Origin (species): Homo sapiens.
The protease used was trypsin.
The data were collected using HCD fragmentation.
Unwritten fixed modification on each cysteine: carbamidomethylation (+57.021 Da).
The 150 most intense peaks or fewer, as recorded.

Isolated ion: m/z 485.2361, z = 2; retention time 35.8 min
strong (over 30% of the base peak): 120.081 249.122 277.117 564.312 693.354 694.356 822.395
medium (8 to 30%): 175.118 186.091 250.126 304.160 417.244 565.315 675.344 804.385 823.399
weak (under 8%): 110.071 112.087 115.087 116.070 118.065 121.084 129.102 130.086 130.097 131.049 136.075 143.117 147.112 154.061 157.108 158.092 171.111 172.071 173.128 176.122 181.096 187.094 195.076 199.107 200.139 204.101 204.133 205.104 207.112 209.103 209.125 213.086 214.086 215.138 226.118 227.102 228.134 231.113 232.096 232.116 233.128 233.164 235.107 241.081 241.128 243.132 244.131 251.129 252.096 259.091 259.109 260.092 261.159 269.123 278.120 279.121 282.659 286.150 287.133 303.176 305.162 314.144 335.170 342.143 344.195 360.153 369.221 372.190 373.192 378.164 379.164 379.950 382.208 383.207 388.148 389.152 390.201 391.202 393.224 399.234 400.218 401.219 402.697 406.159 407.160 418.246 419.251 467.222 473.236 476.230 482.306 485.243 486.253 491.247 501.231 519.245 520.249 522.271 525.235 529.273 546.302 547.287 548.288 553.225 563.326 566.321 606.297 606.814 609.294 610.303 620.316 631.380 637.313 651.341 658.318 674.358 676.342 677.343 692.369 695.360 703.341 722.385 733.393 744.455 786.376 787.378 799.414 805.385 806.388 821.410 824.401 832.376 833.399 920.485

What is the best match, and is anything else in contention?
- FEEFLQ(deam)R	99%

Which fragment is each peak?
| m/z | ion |
|---|---|
| 175.118 | y1+ +R |
| 304.160 | y2+ +Q(deam) |
| 417.244 | y3+ +L |
| 564.312 | y4+ +F |
| 282.659 | y4++ |
| 693.354 | y5+ +E |
| 822.395 | y6+ +E |
| 277.117 | b2+ +FE |
| 406.159 | b3+ +E |
| 553.225 | b4+ +F |
| 157.108 | y1-H2O+ |
| 158.092 | y1-NH3+ |
| 286.150 | y2-H2O+ |
| 287.133 | y2-NH3+ |
| 399.234 | y3-H2O+ |
| 400.218 | y3-NH3+ |
| 546.302 | y4-H2O+ |
| 547.287 | y4-NH3+ |
| 675.344 | y5-H2O+ |
| 804.385 | y6-H2O+ |
| 402.697 | y6-H2O++ |
| 259.109 | b2-H2O+ |
| 388.148 | b3-H2O+ |
| 249.122 | a2+ |
| 378.164 | a3+ |
| 525.235 | a4+ |
| 476.230 | prec-H2O++ |
| 215.138 | int LQ(deam)-CO |
| 233.164 | int FL-CO |
| 241.081 | int EE-H2O |
| 243.132 | int LQ(deam) |
| 259.091 | int EE |
| 261.159 | int FL |
| 372.190 | int EFL-H2O |
| 390.201 | int EFL |
| 519.245 | int EEFL |
| 112.087 | Imm-R-NH3 |
| 120.081 | Imm-F |
| 121.084 | Imm-F isotope |
| 176.122 | y1+ isotope |
| 250.126 | a2+ isotope |
| 251.129 | a2+ 2nd isotope |
| 260.092 | int EE isotope |
| 278.120 | b2+ isotope |
| 279.121 | b2+ 2nd isotope |
| 305.162 | y2+ isotope |
| 373.192 | int EFL-H2O isotope |
| 379.164 | a3+ isotope |
| 389.152 | b3-H2O+ isotope |
| 391.202 | int EFL isotope |
| 401.219 | y3-NH3+ isotope |
| 407.160 | b3+ isotope |
| 418.246 | y3+ isotope |
| 419.251 | y3+ 2nd isotope |
| 520.249 | int EEFL isotope |
| 548.288 | y4-NH3+ isotope |
| 565.315 | y4+ isotope |
| 566.321 | y4+ 2nd isotope |
| 676.342 | y5-H2O+ isotope |
| 677.343 | y5-H2O+ 2nd isotope |
| 694.356 | y5+ isotope |
| 695.360 | y5+ 2nd isotope |
| 805.385 | y6-H2O+ isotope |
| 806.388 | y6-H2O+ 2nd isotope |
| 823.399 | y6+ isotope |
| 824.401 | y6+ 2nd isotope |

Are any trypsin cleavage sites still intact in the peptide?
No, none.

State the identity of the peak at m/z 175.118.
m/z 175.118 represents y1+, namely the last residue (R), charge 1+.

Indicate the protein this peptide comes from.
2-oxoglutarate dehydrogenase complex component E1 (OGDH, Q02218), residues 264 to 270.